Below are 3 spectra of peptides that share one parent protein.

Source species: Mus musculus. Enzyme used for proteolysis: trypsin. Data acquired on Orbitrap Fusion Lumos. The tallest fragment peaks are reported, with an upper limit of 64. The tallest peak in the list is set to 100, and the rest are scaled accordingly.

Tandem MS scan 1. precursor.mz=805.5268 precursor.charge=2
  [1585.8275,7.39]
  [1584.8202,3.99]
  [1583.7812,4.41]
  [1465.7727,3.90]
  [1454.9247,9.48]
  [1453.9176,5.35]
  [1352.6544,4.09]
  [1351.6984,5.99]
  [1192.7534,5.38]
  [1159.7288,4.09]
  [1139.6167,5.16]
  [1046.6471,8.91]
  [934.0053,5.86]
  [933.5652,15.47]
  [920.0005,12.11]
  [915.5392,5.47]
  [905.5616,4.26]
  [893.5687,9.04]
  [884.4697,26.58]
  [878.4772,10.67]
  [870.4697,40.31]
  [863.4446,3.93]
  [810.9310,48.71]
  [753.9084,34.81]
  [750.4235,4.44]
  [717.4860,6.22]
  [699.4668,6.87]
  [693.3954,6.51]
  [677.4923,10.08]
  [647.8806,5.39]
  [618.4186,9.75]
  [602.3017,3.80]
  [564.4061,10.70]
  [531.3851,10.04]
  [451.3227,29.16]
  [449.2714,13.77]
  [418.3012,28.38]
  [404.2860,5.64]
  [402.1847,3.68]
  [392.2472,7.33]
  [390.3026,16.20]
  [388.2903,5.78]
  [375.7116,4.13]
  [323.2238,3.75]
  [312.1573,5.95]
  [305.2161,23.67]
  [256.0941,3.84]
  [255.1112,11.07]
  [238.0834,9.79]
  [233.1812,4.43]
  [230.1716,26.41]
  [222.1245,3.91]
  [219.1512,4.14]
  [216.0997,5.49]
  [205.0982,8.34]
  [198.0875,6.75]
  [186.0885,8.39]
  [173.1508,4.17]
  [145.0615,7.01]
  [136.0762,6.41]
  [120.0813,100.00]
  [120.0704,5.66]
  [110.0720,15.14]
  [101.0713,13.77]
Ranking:
1. [TMTpro]-ILSVSELLK[TMTpro] [99%]
Peaks accounted for:
| m/z | ion |
|---|---|
| 451.3227 | y1+ |
| 418.3012 | b1+ |
| 305.2161 | cleaved tag |
| 390.3026 | a1+ |
| 933.5652 | b6+ |
| 564.4061 | y2+ |
| 677.4923 | y3+ |
| 531.3851 | b2+ |
| 618.4186 | b3+ |
| 893.5687 | y5+ |
| 1046.6471 | b7+ |
| 717.4860 | b4+ |
| 1192.7534 | y8+ |
| 905.5616 | a6+ |
| 1159.7288 | b8+ |

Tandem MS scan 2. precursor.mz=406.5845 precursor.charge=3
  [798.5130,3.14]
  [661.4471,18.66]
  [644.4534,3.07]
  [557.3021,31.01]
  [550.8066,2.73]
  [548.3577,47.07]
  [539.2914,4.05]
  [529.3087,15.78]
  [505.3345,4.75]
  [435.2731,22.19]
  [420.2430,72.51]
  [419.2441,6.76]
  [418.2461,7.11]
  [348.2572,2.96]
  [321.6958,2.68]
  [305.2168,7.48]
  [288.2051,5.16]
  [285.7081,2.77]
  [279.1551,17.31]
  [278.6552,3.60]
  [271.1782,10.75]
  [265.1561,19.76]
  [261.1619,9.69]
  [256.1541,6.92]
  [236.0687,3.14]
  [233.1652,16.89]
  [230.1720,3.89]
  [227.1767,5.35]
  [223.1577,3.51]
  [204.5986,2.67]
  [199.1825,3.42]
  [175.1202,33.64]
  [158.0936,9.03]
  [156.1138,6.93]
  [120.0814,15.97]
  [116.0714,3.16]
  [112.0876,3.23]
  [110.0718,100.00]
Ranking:
1. [TMTpro]-DHLLFLR [99%]
Peaks accounted for:
| m/z | ion |
|---|---|
| 110.0718 | imm H |
| 420.2430 | b1+ |
| 548.3577 | y4+ |
| 175.1202 | y1+ |
| 557.3021 | b2+ |
| 435.2731 | y3+ |
| 661.4471 | y5+ |
| 279.1551 | b2++ |
| 233.1652 | int LF-CO |
| 120.0814 | imm F |
| 529.3087 | a2+ |
| 271.1782 | y2-NH3+ |
| 261.1619 | int LF |
| 158.0936 | y1-NH3+ |
| 305.2168 | cleaved tag |
| 418.2461 | y3-NH3+ |
| 227.1767 | int LL |
| 288.2051 | y2+ |
| 539.2914 | b2-H2O+ |
| 199.1825 | int LL-CO |
| 112.0876 | imm R-NH3 |

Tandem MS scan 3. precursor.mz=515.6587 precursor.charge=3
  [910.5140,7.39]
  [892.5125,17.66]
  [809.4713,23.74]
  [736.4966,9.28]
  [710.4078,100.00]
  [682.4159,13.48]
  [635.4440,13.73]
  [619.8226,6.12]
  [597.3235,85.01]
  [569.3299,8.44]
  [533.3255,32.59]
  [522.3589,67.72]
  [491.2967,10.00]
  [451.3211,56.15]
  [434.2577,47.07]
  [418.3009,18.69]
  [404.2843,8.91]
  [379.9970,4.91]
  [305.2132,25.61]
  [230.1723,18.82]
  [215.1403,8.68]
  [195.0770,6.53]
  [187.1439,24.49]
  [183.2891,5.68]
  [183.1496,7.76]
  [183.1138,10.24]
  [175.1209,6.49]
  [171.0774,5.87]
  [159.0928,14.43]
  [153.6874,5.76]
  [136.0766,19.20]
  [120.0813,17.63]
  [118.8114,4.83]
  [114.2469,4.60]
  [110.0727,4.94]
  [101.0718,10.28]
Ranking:
1. [TMTpro]-EYLVTLAK[TMTpro] [99%]
Peaks accounted for:
| m/z | ion |
|---|---|
| 710.4078 | b3+ |
| 597.3235 | b2+ |
| 522.3589 | y2+ |
| 451.3211 | y1+ |
| 434.2577 | b1+ |
| 305.2132 | cleaved tag |
| 187.1439 | int TL-CO |
| 809.4713 | b4+ |
| 136.0766 | imm Y |
| 892.5125 | b5-H2O+ |
| 635.4440 | y3+ |
| 682.4159 | a3+ |
| 736.4966 | y4+ |
| 215.1403 | int TL |
| 569.3299 | a2+ |
| 910.5140 | b5+ |

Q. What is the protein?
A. Neuroblastoma amplified sequence (Nbas, E9Q411).